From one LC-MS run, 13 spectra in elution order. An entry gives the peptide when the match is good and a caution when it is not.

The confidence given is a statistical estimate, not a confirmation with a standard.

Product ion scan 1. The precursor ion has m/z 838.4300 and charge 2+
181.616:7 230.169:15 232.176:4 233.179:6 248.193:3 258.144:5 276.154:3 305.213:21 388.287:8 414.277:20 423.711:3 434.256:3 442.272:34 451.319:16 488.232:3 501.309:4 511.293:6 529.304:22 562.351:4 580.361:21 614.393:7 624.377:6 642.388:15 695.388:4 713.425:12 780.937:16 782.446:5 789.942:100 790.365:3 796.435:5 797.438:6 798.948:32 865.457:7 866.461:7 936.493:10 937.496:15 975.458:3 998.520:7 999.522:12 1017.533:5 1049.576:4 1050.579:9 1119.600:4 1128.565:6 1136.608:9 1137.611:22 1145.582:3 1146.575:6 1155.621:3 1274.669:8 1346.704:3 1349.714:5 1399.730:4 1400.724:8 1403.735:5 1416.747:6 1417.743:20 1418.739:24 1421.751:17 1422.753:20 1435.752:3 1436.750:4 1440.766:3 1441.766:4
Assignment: [+304.2071]-HSLAS[+79.9663]TDEK[+304.2071], 0.98
Backbone bonds with an ion: 8 of 8
Peaks accounted for: {"305.213": "tag ion", "414.277": "a1", "442.272": "b1", "451.319": "y1", "501.309": "a2", "511.293": "b2-H2O", "529.304": "b2", "562.351": "y2-H2O", "580.361": "y2", "614.393": "a3", "624.377": "b3-H2O", "642.388": "b3", "695.388": "y3", "713.425": "b4", "782.446": "b5-H3PO4", "796.435": "y4", "865.457": "y5-H3PO4", "866.461": "y5-H3PO4 M+1", "936.493": "y6-H3PO4", "998.520": "b7-H3PO4", "1049.576": "y7-H3PO4", "1136.608": "y8-H3PO4"}

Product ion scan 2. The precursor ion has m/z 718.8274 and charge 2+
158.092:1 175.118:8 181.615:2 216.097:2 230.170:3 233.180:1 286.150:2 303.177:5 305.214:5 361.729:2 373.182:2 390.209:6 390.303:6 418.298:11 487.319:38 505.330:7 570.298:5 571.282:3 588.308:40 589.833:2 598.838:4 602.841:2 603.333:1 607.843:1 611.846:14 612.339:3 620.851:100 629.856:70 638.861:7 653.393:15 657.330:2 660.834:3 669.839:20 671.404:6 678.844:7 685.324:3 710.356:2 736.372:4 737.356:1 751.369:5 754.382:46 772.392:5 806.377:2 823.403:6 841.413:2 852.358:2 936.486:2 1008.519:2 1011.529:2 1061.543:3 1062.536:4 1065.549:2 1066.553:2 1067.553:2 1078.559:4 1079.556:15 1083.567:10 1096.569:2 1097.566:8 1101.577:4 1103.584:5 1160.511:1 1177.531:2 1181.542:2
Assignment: [+304.2071]-LS[+79.9663]PS[+79.9663]PTSQR, 0.99
Backbone bonds with an ion: 6 of 8
Peaks accounted for: {"158.092": "y1-NH3", "175.118": "y1", "286.150": "y2-NH3", "303.177": "y2", "305.214": "tag ion", "373.182": "y3-NH3", "390.209": "y3", "390.303": "a1", "418.298": "b1", "487.319": "b2-H3PO4", "570.298": "y5-H2O", "571.282": "y5-NH3", "588.308": "y5", "657.330": "y6-H3PO4", "669.839": "precursor-H3PO4^2", "751.369": "b4-H3PO4", "754.382": "y7-H3PO4", "852.358": "y7"}

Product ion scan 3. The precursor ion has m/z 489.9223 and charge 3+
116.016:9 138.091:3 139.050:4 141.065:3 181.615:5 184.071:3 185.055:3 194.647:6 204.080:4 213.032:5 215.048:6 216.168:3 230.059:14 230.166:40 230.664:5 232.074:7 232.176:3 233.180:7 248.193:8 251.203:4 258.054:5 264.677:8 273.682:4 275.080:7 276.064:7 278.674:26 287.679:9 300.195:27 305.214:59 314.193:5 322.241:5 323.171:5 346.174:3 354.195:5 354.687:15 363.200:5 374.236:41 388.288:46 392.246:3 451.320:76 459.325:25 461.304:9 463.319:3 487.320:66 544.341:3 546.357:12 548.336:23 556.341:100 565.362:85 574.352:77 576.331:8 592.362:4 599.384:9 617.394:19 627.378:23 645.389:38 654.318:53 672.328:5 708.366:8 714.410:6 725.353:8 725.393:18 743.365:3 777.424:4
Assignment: [+304.2071]-S[+79.9663]LSAC[+57.0215]NK[+304.2071], 0.99
Backbone bonds with an ion: 4 of 6
Peaks accounted for: {"204.080": "int. AC[+57.0215]-CO", "232.074": "int. AC[+57.0215]", "275.080": "int. C[+57.0215]N", "305.214": "tag ion", "354.687": "y3-NH3^2", "363.200": "y3^2", "451.320": "y1", "487.320": "b2-H3PO4", "548.336": "y2-NH3", "565.362": "y2", "574.352": "b3-H3PO4", "645.389": "b4-H3PO4", "654.318": "b3-H2O", "672.328": "b3", "708.366": "y3-NH3", "725.353": "b4-H2O", "725.393": "y3", "743.365": "b4"}

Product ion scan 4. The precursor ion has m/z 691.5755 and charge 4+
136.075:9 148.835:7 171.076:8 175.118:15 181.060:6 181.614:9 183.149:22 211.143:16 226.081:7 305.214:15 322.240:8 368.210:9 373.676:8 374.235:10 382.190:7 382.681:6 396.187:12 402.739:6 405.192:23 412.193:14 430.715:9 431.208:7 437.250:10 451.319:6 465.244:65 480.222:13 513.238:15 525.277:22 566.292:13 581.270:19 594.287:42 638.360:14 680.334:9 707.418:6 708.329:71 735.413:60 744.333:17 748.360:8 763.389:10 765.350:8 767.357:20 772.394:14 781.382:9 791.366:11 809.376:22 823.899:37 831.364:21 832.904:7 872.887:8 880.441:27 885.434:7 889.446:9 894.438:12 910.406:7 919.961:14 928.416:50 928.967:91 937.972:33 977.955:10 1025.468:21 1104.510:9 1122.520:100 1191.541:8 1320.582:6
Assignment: [+304.2071]-C[+57.0215]ENTPLIGRES[+79.9663]PPPSYTSSMR, 0.99
Backbone bonds with an ion: 13 of 20
Peaks accounted for: {"136.075": "imm Y", "175.118": "y1", "183.149": "int. PL-CO", "211.143": "int. PL", "305.214": "tag ion", "437.250": "a1", "465.244": "b1", "480.222": "y4", "513.238": "y9^2", "566.292": "a2", "581.270": "y5", "594.287": "b2", "680.334": "a3", "708.329": "b3", "744.333": "y6", "767.357": "y14-H3PO4^2", "772.394": "b11-H3PO4^2", "781.382": "a4", "791.366": "b4-H2O", "809.376": "b4", "823.899": "y15-H3PO4^2", "831.364": "y7", "872.887": "y15^2", "880.441": "y16-H3PO4^2", "910.406": "y8-H2O", "928.416": "y8", "928.967": "y17-H3PO4^2", "977.955": "y17^2", "1025.468": "y9", "1104.510": "y10-H2O", "1122.520": "y10", "1191.541": "y11-H3PO4", "1320.582": "y12-H3PO4"}

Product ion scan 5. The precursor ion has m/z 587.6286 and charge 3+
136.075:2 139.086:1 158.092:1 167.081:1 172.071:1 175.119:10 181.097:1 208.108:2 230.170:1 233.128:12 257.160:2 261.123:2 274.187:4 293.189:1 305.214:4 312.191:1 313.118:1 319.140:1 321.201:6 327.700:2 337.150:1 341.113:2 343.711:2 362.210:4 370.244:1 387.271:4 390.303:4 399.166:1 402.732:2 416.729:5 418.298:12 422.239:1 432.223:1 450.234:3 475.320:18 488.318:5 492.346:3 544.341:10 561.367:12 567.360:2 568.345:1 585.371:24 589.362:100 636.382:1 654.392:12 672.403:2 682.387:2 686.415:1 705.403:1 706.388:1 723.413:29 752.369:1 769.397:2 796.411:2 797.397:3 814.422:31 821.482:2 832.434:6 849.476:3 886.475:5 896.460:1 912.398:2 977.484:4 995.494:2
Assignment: [+304.2071]-LGNPYC[+57.0215]S[+79.9663]PTLVR, 0.99
Backbone bonds with an ion: 11 of 11
Peaks accounted for: {"136.075": "imm Y", "158.092": "y1-NH3", "172.071": "int. GN", "175.119": "y1", "233.128": "int. PY-CO", "257.160": "y2-NH3", "261.123": "int. PY", "274.187": "y2", "293.189": "y5^2", "305.214": "tag ion", "312.191": "int. PTL", "327.700": "y6-H3PO4^2", "370.244": "y3-NH3", "387.271": "y3", "390.303": "a1", "418.298": "b1", "475.320": "b2", "488.318": "y4", "561.367": "a3", "567.360": "y5-H2O", "568.345": "y5-NH3", "585.371": "y5", "589.362": "b3", "654.392": "y6-H3PO4", "686.415": "b4", "752.369": "y6", "814.422": "y7-H3PO4", "821.482": "a5", "849.476": "b5", "912.398": "y7", "977.484": "y8-H3PO4"}

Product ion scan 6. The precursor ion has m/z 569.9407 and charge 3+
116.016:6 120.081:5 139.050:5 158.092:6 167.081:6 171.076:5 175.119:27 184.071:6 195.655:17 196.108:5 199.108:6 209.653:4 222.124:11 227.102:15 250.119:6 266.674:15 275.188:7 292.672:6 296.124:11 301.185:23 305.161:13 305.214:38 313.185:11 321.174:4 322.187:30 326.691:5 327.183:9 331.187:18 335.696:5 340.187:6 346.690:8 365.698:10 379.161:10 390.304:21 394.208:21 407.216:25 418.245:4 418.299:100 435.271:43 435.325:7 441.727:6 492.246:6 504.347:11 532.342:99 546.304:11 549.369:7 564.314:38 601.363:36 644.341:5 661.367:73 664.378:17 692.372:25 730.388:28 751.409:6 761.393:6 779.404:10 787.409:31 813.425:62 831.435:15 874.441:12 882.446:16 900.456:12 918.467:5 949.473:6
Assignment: [+304.2071]-LNC[+57.0215]STS[+79.9663]PEIFR, 0.98
Backbone bonds with an ion: 9 of 10
Peaks accounted for: {"120.081": "imm F", "158.092": "y1-NH3", "175.119": "y1", "199.108": "int. PE-CO", "227.102": "int. PE", "305.161": "y2-NH3", "305.214": "tag ion", "322.187": "y2", "331.187": "y5^2", "340.187": "int. PEI", "365.698": "y6-H3PO4^2", "390.304": "a1", "418.245": "y3-NH3", "418.299": "b1", "435.271": "y3", "504.347": "a2", "532.342": "b2", "546.304": "y4-H2O", "564.314": "y4", "644.341": "y5-NH3", "661.367": "y5", "664.378": "a3", "692.372": "b3", "730.388": "y6-H3PO4", "751.409": "a4", "761.393": "b4-H2O", "779.404": "b4", "831.435": "y7-H3PO4", "918.467": "y8-H3PO4", "949.473": "b6-H3PO4"}

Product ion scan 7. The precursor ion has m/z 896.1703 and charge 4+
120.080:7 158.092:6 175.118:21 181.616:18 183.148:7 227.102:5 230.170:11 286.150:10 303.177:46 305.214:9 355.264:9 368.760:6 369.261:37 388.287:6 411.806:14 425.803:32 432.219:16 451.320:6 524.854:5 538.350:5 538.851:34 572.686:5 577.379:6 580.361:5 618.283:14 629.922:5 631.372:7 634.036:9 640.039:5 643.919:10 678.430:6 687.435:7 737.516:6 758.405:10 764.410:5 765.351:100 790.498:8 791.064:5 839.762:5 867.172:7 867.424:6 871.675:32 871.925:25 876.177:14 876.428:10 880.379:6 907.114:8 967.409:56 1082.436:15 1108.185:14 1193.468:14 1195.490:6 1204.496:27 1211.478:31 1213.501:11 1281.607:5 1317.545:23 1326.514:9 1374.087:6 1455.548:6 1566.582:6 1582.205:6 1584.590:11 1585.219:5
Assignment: [+304.2071]-K[+304.2071]LPEPLSWRS[+79.9663]DEEDEDSDFGEEQR, 0.55 or [+304.2071]-K[+304.2071]LPEPLS[+79.9663]WRSDEEDEDSDFGEEQR, 0.45
The peaks do not settle the modification site.
Peaks accounted for, taking the likeliest candidate: {"120.080": "imm F", "158.092": "y1-NH3", "175.118": "y1", "227.102": "int. PE", "286.150": "y2-NH3", "303.177": "y2", "305.214": "tag ion", "369.261": "b1^2", "425.803": "b2^2", "432.219": "y3", "538.851": "b4^2", "572.686": "b9^3", "618.283": "y5", "643.919": "b6^2", "678.430": "b7-H2O^2", "687.435": "b7^2", "737.516": "b1", "765.351": "y6", "791.064": "b14^3", "871.675": "precursor-H3PO4^4", "871.925": "precursor-H3PO4^4 M+1", "880.379": "y7", "967.409": "y8", "1082.436": "y9", "1193.468": "y10-H2O", "1204.496": "y20-H3PO4^2", "1211.478": "y10", "1317.545": "y22-H3PO4^2", "1326.514": "y11", "1374.087": "y23-H3PO4^2", "1455.548": "y12", "1566.582": "y13-H2O", "1584.590": "y13"}

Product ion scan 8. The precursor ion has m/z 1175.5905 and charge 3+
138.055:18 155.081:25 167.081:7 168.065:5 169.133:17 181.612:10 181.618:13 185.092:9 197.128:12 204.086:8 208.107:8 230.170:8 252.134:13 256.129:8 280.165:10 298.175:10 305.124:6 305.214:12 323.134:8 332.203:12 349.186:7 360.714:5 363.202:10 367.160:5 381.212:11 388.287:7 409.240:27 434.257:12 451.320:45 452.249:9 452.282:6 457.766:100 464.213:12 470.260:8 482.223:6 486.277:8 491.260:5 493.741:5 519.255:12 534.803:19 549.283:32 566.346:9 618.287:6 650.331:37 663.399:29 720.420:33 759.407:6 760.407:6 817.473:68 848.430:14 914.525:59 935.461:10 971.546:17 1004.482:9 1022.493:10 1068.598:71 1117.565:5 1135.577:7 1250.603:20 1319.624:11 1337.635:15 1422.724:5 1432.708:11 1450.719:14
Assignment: [+304.2071]-EDTPTSSLDSLSS[+79.9663]PSPVTTAVPGPPGPDK[+304.2071], 0.45 or [+304.2071]-EDTPTSSLDSLSSPS[+79.9663]PVTTAVPGPPGPDK[+304.2071], 0.35 or [+304.2071]-EDTPTSSLDSLSSPSPVTT[+79.9663]AVPGPPGPDK[+304.2071], 0.05 or [+304.2071]-EDTPTSSLDSLSSPSPVT[+79.9663]TAVPGPPGPDK[+304.2071], 0.05
The peaks do not settle the modification site.
Peaks accounted for, taking the likeliest candidate: {"155.081": "int. PG", "167.081": "int. PS-H2O", "169.133": "int. PV-CO", "185.092": "int. PS", "197.128": "int. PV", "252.134": "int. PGP", "280.165": "int. PVT-H2O", "298.175": "int. PVT", "305.214": "tag ion", "332.203": "y3^2", "349.186": "int. PGPP", "360.714": "y4^2", "367.160": "int. PGPD", "381.212": "int. PSPV", "409.240": "y5^2", "434.257": "b1", "451.320": "y1", "457.766": "y6^2", "464.213": "int. PPGPD", "470.260": "int. PVTTA", "486.277": "y7^2", "534.803": "y8^2", "549.283": "b2", "566.346": "y2", "650.331": "b3", "663.399": "y3", "720.420": "y4", "817.473": "y5", "848.430": "b5", "914.525": "y6", "935.461": "b6", "971.546": "y7", "1004.482": "b7-H2O", "1022.493": "b7", "1068.598": "y8", "1117.565": "b8-H2O", "1135.577": "b8", "1250.603": "b9", "1319.624": "b10-H2O", "1337.635": "b10", "1422.724": "a11", "1432.708": "b11-H2O", "1450.719": "b11"}

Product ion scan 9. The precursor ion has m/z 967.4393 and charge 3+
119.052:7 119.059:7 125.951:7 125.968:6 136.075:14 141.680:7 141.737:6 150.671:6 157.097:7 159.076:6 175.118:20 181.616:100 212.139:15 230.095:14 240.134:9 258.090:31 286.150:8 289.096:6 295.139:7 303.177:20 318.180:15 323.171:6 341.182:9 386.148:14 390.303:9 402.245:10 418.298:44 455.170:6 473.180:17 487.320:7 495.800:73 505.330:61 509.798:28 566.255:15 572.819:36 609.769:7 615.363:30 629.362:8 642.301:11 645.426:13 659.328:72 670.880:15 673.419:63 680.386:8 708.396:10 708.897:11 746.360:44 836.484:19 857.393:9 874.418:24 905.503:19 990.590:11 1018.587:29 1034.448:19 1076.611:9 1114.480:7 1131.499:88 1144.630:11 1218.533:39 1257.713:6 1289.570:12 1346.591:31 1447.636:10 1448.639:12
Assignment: [+304.2071]-LSPAYS[+79.9663]LGS[+79.9663]LTGASPC[+57.0215]QSPC[+57.0215]VQR, 0.90 or [+304.2071]-LSPAYS[+79.9663]LGSLT[+79.9663]GASPC[+57.0215]QSPC[+57.0215]VQR, 0.05
The peaks do not settle the modification site.
Backbone bonds with an ion: 16 of 22
Peaks accounted for, taking the likeliest candidate: {"136.075": "imm Y", "159.076": "int. TG", "175.118": "y1", "230.095": "int. PC[+57.0215]-CO", "258.090": "int. PC[+57.0215]", "286.150": "y2-NH3", "289.096": "int. C[+57.0215]Q", "303.177": "y2", "386.148": "int. PC[+57.0215]Q", "390.303": "a1", "402.245": "y3", "418.298": "b1", "473.180": "int. SPC[+57.0215]Q", "487.320": "b2-H2O", "505.330": "b2", "566.255": "y9^2", "609.769": "y10^2", "642.301": "y5-NH3", "645.426": "a4", "659.328": "y5", "673.419": "b4", "746.360": "y6", "836.484": "b5", "857.393": "y7-NH3", "874.418": "y7", "905.503": "b6-H3PO4", "1018.587": "b7-H3PO4", "1034.448": "y8", "1114.480": "y9-NH3", "1131.499": "y9", "1218.533": "y10", "1289.570": "y11", "1346.591": "y12", "1447.636": "y13", "1448.639": "y13 M+1"}

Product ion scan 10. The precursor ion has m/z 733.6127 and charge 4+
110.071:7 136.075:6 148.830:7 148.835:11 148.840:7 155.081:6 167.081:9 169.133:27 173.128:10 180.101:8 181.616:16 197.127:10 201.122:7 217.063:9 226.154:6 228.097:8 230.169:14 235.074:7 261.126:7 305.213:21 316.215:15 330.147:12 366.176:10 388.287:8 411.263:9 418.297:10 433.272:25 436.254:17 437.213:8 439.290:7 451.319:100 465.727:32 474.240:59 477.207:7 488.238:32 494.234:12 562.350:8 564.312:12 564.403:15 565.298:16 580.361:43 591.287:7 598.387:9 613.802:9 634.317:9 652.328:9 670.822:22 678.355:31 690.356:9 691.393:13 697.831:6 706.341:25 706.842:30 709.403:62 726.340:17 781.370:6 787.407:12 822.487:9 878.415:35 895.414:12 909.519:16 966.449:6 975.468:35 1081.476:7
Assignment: [+304.2071]-QMNMS[+79.9663]PPPGNAGPVIM[+15.9949]SIEEK[+304.2071], 0.99
Backbone bonds with an ion: 8 of 20
Peaks accounted for: {"305.213": "tag ion", "366.176": "int. PPGN", "433.272": "b1", "437.213": "int. PPGNA", "451.319": "y1", "494.234": "int. PPGNAG", "562.350": "y2-H2O", "564.312": "b2", "580.361": "y2", "678.355": "b3", "691.393": "y3-H2O", "709.403": "y3", "822.487": "y4", "878.415": "b5-H3PO4", "909.519": "y5", "975.468": "b6-H3PO4"}

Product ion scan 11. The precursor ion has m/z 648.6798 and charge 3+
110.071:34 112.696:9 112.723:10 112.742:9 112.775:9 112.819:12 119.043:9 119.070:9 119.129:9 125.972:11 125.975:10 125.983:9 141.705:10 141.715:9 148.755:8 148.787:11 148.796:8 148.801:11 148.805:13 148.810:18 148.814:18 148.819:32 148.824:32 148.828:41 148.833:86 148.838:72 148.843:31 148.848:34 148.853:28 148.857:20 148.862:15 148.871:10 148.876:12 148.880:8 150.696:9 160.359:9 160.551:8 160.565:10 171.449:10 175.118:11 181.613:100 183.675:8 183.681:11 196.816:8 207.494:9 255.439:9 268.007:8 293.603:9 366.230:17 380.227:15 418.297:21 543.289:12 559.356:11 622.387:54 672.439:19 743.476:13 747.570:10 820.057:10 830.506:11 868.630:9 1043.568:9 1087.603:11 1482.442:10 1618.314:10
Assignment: [+304.2071]-LFGHS[+79.9663]STSALSAILR, 0.40 or [+304.2071]-LFGHSS[+79.9663]TSALSAILR, 0.30 or [+304.2071]-LFGHSST[+79.9663]SALSAILR, 0.25
The peaks do not settle the modification site.
Peaks accounted for, taking the likeliest candidate: {"110.071": "imm H", "175.118": "y1", "380.227": "b4^2", "418.297": "b1", "559.356": "y5", "622.387": "b3", "672.439": "y6", "743.476": "y7", "830.506": "y8", "1087.603": "y11-H3PO4"}

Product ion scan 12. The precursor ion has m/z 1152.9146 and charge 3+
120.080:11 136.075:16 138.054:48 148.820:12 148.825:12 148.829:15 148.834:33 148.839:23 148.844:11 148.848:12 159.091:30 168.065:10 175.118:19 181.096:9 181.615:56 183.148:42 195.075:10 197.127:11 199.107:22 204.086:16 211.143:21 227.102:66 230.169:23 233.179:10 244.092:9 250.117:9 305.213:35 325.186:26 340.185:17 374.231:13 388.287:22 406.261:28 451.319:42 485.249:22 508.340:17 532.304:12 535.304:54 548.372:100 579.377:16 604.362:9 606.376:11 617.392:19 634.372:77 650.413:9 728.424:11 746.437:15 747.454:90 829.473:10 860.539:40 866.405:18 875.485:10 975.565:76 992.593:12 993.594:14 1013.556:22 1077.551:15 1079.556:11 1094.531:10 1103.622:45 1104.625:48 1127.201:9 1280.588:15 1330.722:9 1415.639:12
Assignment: [+304.2071]-TEVLLDQPEIWGSGQPINPSM[+15.9949]ES[+79.9663]PK[+304.2071], 0.99
Backbone bonds with an ion: 9 of 24
Peaks accounted for: {"159.091": "imm W", "183.148": "int. PI-CO", "199.107": "int. PE-CO", "211.143": "int. PI", "227.102": "int. PE", "244.092": "int. DQ", "305.213": "tag ion", "325.186": "int. PIN", "340.185": "int. PEI", "406.261": "b1", "451.319": "y1", "535.304": "b2", "548.372": "y2", "606.376": "a3", "617.392": "y3-H3PO4", "634.372": "b3", "746.437": "y4-H3PO4", "747.454": "b4", "860.539": "b5", "975.565": "b6", "1077.551": "y7-H3PO4", "1103.622": "b7", "1104.625": "b7 M+1"}

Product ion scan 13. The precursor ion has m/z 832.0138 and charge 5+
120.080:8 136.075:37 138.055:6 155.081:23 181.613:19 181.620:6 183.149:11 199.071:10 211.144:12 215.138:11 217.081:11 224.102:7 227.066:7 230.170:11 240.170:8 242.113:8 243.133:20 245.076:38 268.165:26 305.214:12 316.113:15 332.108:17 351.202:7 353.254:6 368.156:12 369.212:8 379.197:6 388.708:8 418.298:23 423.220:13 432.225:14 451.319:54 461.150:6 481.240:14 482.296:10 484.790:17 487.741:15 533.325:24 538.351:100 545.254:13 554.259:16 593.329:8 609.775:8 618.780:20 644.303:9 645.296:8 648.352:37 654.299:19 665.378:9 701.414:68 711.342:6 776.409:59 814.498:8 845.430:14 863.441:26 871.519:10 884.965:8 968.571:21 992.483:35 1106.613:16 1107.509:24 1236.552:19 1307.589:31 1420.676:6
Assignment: [+304.2071]-LDDQSEDEALELEGPLITPGSGSIYSS[+79.9663]PGLYSK[+304.2071], 0.55 or [+304.2071]-LDDQSEDEALELEGPLIT[+79.9663]PGSGSIYSSPGLYSK[+304.2071], 0.15 or [+304.2071]-LDDQSEDEALELEGPLITPGSGSIYS[+79.9663]SPGLYSK[+304.2071], 0.10 or [+304.2071]-LDDQSEDEALELEGPLITPGSGS[+79.9663]IYSSPGLYSK[+304.2071], 0.05
The peaks do not settle the modification site.
Peaks accounted for, taking the likeliest candidate: {"136.075": "imm Y", "155.081": "int. GP", "183.149": "int. PL-CO", "199.071": "int. SE-H2O", "211.144": "int. PL", "215.138": "int. IT", "217.081": "int. SE", "224.102": "int. PGS-H2O", "227.066": "int. ED-H2O", "242.113": "int. PGS", "243.133": "int. LE", "245.076": "int. ED", "268.165": "int. GPL", "305.214": "tag ion", "316.113": "int. DEA", "332.108": "int. SED", "369.212": "int. ITPG", "418.298": "b1", "451.319": "y1", "461.150": "int. SEDE", "484.790": "y6^2", "533.325": "b2", "538.351": "y2", "648.352": "b3", "701.414": "y3", "776.409": "b4", "814.498": "y4", "845.430": "b5-H2O", "863.441": "b5", "871.519": "y5", "968.571": "y6", "992.483": "b6", "1107.509": "b7", "1236.552": "b8", "1307.589": "b9", "1420.676": "b10"}

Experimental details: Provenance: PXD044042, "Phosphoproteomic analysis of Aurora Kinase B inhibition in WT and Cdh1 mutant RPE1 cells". The sample derives from Homo sapiens. The sample: strain: RPE1; material: cells; tmt mix: wild type and Cdh1 mutant, barasertib and untreated. The peptides come from proteins digested with trypsin. The mass spectrometer used was Orbitrap Eclipse, with HCD as the fragmentation method.